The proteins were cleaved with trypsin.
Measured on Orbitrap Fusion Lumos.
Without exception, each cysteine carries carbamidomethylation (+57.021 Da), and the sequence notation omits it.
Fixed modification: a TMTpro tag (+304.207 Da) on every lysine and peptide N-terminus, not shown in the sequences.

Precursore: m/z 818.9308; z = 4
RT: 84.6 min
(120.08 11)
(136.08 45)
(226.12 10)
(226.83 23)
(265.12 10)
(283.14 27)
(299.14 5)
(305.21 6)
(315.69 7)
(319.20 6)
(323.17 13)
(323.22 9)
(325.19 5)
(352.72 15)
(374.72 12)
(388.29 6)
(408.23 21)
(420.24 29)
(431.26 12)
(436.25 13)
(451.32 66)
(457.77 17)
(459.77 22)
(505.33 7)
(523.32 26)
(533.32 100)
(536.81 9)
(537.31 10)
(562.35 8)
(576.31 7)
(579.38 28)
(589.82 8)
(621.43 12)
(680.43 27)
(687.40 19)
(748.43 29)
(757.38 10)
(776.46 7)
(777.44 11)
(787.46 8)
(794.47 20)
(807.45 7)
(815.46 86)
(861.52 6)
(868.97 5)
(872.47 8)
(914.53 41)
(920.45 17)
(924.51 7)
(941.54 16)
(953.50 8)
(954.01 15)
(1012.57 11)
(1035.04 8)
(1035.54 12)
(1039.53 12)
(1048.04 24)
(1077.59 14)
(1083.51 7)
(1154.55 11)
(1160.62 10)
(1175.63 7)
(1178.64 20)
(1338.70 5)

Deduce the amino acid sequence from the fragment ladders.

The precursor sits at m/z 818.9308 with charge 4+, so the neutral mass is 3271.694 Da.

The y ions, taken from the C-terminus, build up from water plus a proton (19.018):
y1 451.32: +432.30 = K(+304.21)
y2 579.38: +128.06 = Q
y3 680.43: +101.05 = T
y4 794.47: +114.04 = N
y5 941.54: +147.07 = F
y6 1012.57: +71.03 = A
y7 1175.63: +163.06 = Y
y8 1338.70: +163.07 = Y
Remainder from the last y ion to MH+: 1934.00 = residues not identified by this step

The b ions, taken from the N-terminus, build up from a proton (1.007):
b1 420.24: +419.23 = D with the terminal +304.21
b2 533.32: +113.08 = L/I
b4 687.40: +154.08 = possibly G + P
b5 815.46: +128.06 = Q
b6 914.53: +99.07 = V
b7 1077.59: +163.06 = Y
b8 1178.64: +101.05 = T

b 1178.64 plus y 1338.70 differs from the neutral mass plus two protons by 756.37 = residues not identified by this step

Together the steps give DL[154.08 Da]QVYT[756.37 Da]YYAFNTQK, with each open stretch written as its mass. Read L as L or I.

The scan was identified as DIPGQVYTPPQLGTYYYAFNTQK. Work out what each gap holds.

154.08 Da is PG, whose residues add up to 154.074.
756.37 Da is PPQLGTY, whose residues add up to 756.381.
Total: 3271.705 Da calculated, 3271.694 Da from the precursor.

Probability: 99%
Ions assigned: imm F = 120.08; imm Y = 136.08; int(PQ) = 226.12; int(YT) = 265.12; int(PGQ) = 283.14; whole tag = 305.21; int(PPQ) = 323.17; b1 = 420.24; int(PPQL) = 436.25; y1 = 451.32; a2 = 505.33; b2 = 533.32; y2-NH3 = 562.35; y2 = 579.38; y3 = 680.43; b4 = 687.40; y4-H2O = 776.46; y4-NH3 = 777.44; a5 = 787.46; y4 = 794.47; b5 = 815.46; b6 = 914.53; y5-NH3 = 924.51; y5 = 941.54; y6 = 1012.57; y15-NH3++ = 1039.53; y15++ = 1048.04; b7 = 1077.59; b8-H2O = 1160.62; y7 = 1175.63; b8 = 1178.64; y8 = 1338.70